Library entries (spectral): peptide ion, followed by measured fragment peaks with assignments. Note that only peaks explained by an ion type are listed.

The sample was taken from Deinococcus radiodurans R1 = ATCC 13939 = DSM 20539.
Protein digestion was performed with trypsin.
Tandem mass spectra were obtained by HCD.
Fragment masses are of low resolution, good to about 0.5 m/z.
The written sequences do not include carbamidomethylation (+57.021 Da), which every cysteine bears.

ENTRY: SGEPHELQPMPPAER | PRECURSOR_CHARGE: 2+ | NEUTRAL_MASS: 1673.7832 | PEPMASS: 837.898
m/z  int  Ion
375.25  111  y3
472.48  95  y4
508.15  98  b5
569.51  617  y5
637.38  177  b6
750.38  77  b7
797.48  999  y7
798.56  257  y7 13C
878.64  428  b8
925.67  478  y8
1021.79  69  y9-NH3
1038.83  421  y9
1106.58  131  b10
1167.79  300  y10
1168.71  106  y10 13C
1304.87  96  y11
$$$$
Certainty: 0.99

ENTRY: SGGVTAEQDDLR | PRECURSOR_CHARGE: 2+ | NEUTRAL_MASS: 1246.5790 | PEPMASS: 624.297
m/z  int  Ion
145.17  57  b2
175.21  120  y1
202.15  402  b3
273.24  256  a4
288.34  332  y2
301.22  108  b4
374.27  57  a5
384.26  94  b5-H2O
403.24  51  y3
518.27  118  y4
646.38  221  y5
647.35  70  y5 13C
775.50  321  y6
776.48  41  y6 13C
846.60  501  y7
847.60  54  y7 13C
947.58  999  y8
948.60  199  y8 13C
$$$$
Certainty: 0.99

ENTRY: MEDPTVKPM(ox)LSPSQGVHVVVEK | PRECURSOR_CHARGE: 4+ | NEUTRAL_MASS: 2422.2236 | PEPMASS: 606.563
m/z  int  Ion
233.09  814  a2
261.19  790  b2
376.32  999  b3
474.36  295  y4
683.54  639  y19³⁺
710.60  653  y6
812.29  472  y15²⁺
876.04  182  y16²⁺
1081.88  286  y10
1178.83  722  y11
1179.82  251  y11 13C
$$$$
Certainty: 0.98

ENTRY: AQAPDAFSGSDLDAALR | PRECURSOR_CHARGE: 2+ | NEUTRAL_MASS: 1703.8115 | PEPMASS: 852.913
m/z  int  Ion
175.05  209  y1
183.20  134  b2-NH3
200.22  559  b2
271.09  394  b3
351.18  132  b4-NH3
430.34  201  y4
545.43  411  y5
546.33  114  y5 13C
554.26  118  b6
658.36  183  y6
701.38  192  b7
917.66  559  y9
1004.68  999  y10
1005.70  347  y10 13C
1151.79  474  y11
1152.78  355  y11 13C
1222.74  121  y12
1434.86  644  y14
1435.88  170  y14 13C
$$$$
Certainty: 0.99